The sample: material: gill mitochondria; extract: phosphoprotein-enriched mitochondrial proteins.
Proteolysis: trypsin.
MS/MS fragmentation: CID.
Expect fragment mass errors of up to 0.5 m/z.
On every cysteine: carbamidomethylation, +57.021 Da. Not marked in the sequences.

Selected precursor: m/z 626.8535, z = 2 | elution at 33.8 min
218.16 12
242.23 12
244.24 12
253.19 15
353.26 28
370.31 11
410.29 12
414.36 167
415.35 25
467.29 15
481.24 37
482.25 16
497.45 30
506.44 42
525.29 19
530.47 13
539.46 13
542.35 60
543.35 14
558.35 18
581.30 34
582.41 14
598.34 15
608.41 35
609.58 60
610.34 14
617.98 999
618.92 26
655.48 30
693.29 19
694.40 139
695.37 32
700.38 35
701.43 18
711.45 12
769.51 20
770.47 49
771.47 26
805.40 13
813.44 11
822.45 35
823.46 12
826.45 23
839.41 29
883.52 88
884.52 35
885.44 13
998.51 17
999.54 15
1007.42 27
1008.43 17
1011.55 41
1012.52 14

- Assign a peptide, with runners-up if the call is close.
  1) QLQGGNIQPVAK 0.99

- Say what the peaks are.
  414.36 is y4, 542.35 is y5, 655.48 is y6, 826.45 is y8, 883.52 is y9, 1011.55 is y10, 506.44 is y10^2, 839.41 is b8, 353.26 is b3-NH3, 581.30 is b6-NH3, 694.40 is b7-NH3, 822.45 is b8-NH3, 617.98 is parent-H2O^2, 415.35 is y4 isotope, 543.35 is y5 isotope, 582.41 is b6-NH3 isotope, 695.37 is b7-NH3 isotope, 823.46 is b8-NH3 isotope, 884.52 is y9 isotope, 1012.52 is y10 isotope

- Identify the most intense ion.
  m/z 617.98 is assigned as parent-H2O^2, that is, the whole peptide after loss of water.

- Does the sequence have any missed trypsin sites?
  None were missed.

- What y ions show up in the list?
  y4, y5, y6, y8, y9 and y10.

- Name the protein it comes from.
  C2 domain-containing protein (A0A8W8J0S9), residues 224 to 235; it is shared, with other genes numbering 3.